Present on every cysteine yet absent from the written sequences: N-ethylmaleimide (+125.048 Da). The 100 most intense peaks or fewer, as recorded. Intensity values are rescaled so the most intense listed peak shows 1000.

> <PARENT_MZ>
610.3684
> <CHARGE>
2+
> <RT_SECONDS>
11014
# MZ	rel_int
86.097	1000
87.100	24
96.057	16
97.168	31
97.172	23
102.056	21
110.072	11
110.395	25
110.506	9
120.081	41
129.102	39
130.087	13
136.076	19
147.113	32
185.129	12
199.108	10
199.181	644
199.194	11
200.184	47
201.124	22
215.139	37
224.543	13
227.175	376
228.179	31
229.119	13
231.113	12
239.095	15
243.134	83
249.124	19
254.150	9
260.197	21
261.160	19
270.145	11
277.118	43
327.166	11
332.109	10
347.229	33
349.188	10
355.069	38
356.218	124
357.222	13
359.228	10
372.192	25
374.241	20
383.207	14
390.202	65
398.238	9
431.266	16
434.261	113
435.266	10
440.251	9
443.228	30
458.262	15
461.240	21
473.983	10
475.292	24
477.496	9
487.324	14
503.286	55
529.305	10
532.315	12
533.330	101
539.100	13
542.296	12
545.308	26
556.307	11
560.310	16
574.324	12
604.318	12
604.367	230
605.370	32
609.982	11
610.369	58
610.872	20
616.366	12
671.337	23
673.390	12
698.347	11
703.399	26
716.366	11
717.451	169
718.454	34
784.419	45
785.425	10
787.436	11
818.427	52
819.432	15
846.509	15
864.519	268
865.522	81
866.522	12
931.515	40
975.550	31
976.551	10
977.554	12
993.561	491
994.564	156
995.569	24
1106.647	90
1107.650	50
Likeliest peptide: ILEFIAVSSLK (high)
Modifications: none
Elemental formula: C58H98N12O16
Monoisotopic mass: 1218.7224 Da
Error: -0.1 ppm
Intensity explained: 86%
Bonds covered: 10 of 10
Protein's organism: Drosophila melanogaster
Fragment ions: imm. L/I (86.10), imm. L/I M+1 (87.10), imm. E (102.06), imm. F (120.08), y1-H2O (129.10), y1-NH3 (130.09), y1 (147.11), internal-IA (185.13), a2 (199.18), a2 M+1 (200.18), internal-SL (201.12), internal-LE-CO (215.14), b2 (227.18), b2 M+1 (228.18), internal-LE (243.13), internal-EF-CO (249.12), y2 (260.20), internal-FI (261.16), internal-EF (277.12), y3 (347.23), b3 (356.22), b3 M+1 (357.22), y7++ (359.23), internal-LEF-H2O (372.19), internal-LEF (390.20), internal-FIAV (431.27), y4 (434.26), y4 M+1 (435.27), internal-EFIA (461.24), a4 (475.29), b4 (503.29), y5 (533.33), y10-NH3++ (545.31), y6 (604.37), y6 M+1 (605.37), precursor++ (610.37), precursor++ M+1 (610.87), b5 (616.37), y7 (717.45), y7 M+1 (718.45), y8-H2O (846.51), y8 (864.52), y8 M+1 (865.52), y8 M+2 (866.52), y9-H2O (975.55), y9-H2O M+1 (976.55), y9-H2O M+2 (977.55), y9 (993.56), y9 M+1 (994.56), y9 M+2 (995.57), y10 (1106.65), y10 M+1 (1107.65)

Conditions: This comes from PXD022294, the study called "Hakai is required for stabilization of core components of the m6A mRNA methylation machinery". The sample under study is from Drosophila melanogaster. Digest: trypsin. Which instrument and fragmentation? Q Exactive Plus and HCD.